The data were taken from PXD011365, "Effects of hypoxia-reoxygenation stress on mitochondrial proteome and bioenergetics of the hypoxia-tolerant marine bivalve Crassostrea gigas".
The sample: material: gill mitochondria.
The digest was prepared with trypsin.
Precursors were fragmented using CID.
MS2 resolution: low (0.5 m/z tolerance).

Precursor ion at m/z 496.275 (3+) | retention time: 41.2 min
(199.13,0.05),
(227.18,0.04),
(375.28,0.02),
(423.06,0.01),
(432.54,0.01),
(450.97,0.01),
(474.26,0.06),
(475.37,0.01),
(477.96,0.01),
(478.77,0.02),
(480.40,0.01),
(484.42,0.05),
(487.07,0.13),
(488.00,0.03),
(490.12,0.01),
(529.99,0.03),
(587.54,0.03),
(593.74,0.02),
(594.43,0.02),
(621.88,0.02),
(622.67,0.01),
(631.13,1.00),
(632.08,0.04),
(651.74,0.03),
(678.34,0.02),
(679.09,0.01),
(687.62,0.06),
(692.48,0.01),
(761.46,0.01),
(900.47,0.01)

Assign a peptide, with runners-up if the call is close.
LISDVDKEIVNNK (high)

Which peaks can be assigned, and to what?
y4 474.26, y9²⁺ 529.99, y11²⁺ 631.13, y12²⁺ 687.62, b2 227.18, b8 900.47, y12-H2O²⁺ 678.34, a2 199.13, y4 iso1 475.37

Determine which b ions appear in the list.
b2 and b8.

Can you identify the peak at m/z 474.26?
m/z 474.26 is labelled y4, which refers to the last 4 residues (VNNK), charge 1+.

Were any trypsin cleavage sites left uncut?
1, after K7.

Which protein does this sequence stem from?
Dynein heavy chain 10, axonemal (CGI_10024887, K1R5R4), residues 2938 to 2950 (not unique: other genes encoding it, 1).